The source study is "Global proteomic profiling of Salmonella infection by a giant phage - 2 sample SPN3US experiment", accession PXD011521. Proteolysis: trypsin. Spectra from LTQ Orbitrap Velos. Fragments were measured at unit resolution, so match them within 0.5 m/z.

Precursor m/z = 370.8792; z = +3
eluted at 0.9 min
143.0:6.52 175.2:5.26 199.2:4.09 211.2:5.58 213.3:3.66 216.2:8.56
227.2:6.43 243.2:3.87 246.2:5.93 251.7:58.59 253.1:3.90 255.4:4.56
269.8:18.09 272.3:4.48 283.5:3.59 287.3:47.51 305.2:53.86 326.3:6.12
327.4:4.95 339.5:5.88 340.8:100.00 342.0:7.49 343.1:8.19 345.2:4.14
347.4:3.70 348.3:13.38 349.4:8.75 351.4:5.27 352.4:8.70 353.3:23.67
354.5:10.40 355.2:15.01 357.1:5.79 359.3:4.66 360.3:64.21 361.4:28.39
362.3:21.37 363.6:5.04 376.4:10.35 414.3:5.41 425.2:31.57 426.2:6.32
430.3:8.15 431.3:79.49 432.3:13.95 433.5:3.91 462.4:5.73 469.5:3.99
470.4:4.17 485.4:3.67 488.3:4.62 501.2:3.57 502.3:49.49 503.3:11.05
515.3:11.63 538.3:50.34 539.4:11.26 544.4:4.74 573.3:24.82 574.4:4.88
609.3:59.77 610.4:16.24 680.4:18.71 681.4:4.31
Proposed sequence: (+26)-LADVLAAANAR
Certainty: 85%
Next best: other (15%)
Modified residues: an acetaldehyde adduct on the N-terminus
Calculated monoisotopic mass: 1109.6193 Da
Intensity explained: 74%
Backbone bonds with an ion: 9 of 10
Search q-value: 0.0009
Neutral mass: 1109.616 Da
Explained peaks: 175.2 y1; 211.2 b2; 216.2 y4 2+; 246.2 y2; 251.7 y5 2+; 269.8 b5 2+; 287.3 y6 2+; 305.2 b6 2+; 326.3 b3; 340.8 b7 2+; 343.1 y3-NH3; 360.3 y3; 376.4 b8 2+; 425.2 b4; 426.2 b4 M+1; 431.3 y4; 432.3 y4 M+1; 502.3 y5; 503.3 y5 M+1; 538.3 b5; 539.4 b5 M+1; 573.3 y6; 574.4 y6 M+1; 609.3 b6; 610.4 b6 M+1; 680.4 b7; 681.4 b7 M+1